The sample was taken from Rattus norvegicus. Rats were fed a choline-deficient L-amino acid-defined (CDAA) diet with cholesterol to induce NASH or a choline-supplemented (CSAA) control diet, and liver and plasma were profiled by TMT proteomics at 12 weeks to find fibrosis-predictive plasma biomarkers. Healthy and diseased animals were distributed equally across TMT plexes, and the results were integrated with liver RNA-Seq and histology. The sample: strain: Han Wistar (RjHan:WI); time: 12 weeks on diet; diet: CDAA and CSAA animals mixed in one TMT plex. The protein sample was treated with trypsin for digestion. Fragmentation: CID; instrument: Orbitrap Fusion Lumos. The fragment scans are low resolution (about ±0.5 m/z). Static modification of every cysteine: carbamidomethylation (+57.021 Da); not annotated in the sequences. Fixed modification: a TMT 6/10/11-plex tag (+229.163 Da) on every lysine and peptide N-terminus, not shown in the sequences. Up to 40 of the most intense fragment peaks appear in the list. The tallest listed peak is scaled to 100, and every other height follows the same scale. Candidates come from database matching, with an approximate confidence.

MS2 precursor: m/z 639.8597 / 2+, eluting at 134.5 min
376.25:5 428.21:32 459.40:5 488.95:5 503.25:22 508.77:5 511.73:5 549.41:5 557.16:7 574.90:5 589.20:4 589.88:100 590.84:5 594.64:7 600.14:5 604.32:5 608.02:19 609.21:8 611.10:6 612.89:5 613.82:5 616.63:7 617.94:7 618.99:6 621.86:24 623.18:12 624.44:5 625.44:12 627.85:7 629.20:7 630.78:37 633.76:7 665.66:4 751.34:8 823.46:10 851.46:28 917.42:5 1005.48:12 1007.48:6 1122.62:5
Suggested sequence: PTEFFRPR
Certainty: secure, 98%
PTMs: only the fixed ones
Calculated mass: 1277.7083 Da
Precursor mass error: -2.7 ppm
Bond coverage: 2 of 7
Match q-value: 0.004
Organism: Rattus norvegicus
Precursor neutral mass: 1277.705 Da
Residues the ladder does not order: P1-E3, F4-R6, P7-R8
Fragment matches: 557.16 -> b3 | 1007.48 -> b6 | 823.46 -> a5 | 428.21 -> y3 or b2 | 851.46 -> y6 or b5 | 630.78 -> prec-H2O 2+